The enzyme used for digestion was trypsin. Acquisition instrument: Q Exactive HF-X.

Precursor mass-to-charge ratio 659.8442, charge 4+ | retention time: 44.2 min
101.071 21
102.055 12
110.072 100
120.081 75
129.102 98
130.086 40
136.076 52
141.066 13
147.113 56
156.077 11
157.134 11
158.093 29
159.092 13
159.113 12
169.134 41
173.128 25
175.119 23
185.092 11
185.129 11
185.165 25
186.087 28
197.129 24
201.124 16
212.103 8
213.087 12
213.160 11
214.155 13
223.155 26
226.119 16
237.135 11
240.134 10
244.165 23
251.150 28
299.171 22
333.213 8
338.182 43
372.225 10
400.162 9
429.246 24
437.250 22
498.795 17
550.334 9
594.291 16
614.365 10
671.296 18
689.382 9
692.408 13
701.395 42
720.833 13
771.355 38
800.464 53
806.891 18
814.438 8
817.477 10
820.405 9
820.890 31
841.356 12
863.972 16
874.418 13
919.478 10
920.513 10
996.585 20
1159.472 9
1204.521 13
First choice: SLHVLDTFDGHFDGVPVVSK(cam)GPQK (strong)
Elemental formula: C119H182N32O36
Precursor error: +3.1 ppm
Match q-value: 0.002
Measured neutral mass: 2635.348 Da
Stretches of unproven order: S1-L2, D6-G14, P16-V17, P22-Q23
Fragment matches:
101.071 21 immonium Q
102.055 12 unassigned
110.072 100 immonium H
120.081 75 immonium F
129.102 98 y(1)-H2O
130.086 40 y(1)-NH3
136.076 52 unassigned
141.066 13 unassigned
147.113 56 y(1)
156.077 11 unassigned
157.134 11 unassigned
158.093 29 unassigned
159.092 13 unassigned
159.113 12 unassigned
169.134 41 int. VP-CO
173.128 25 a(2)
175.119 23 unassigned
185.092 11 unassigned
185.129 11 unassigned
185.165 25 int. VL-CO
186.087 28 unassigned
197.129 24 int. VP
201.124 16 b(2)
212.103 8 unassigned
213.087 12 unassigned
213.160 11 int. VL
214.155 13 unassigned
223.155 26 int. LH-CO
226.119 16 int. PQ
237.135 11 int. HV
240.134 10 unassigned
244.165 23 unassigned
251.150 28 int. LH
299.171 22 y(5)-NH3++
333.213 8 unassigned
338.182 43 b(3)
372.225 10 y(3)
400.162 9 int. HFD
429.246 24 y(4)
437.250 22 b(4)
498.795 17 y(9)++
550.334 9 b(5)
594.291 16 unassigned
614.365 10 y(5)
671.296 18 unassigned
689.382 9 unassigned
692.408 13 unassigned
701.395 42 y(6)
720.833 13 unassigned
771.355 38 b(14)++
800.464 53 y(7)
806.891 18 unassigned
814.438 8 unassigned
817.477 10 unassigned
820.405 9 unassigned
820.890 31 b(15)++
841.356 12 unassigned
863.972 16 unassigned
874.418 13 unassigned
919.478 10 unassigned
920.513 10 unassigned
996.585 20 y(9)
1159.472 9 unassigned
1204.521 13 unassigned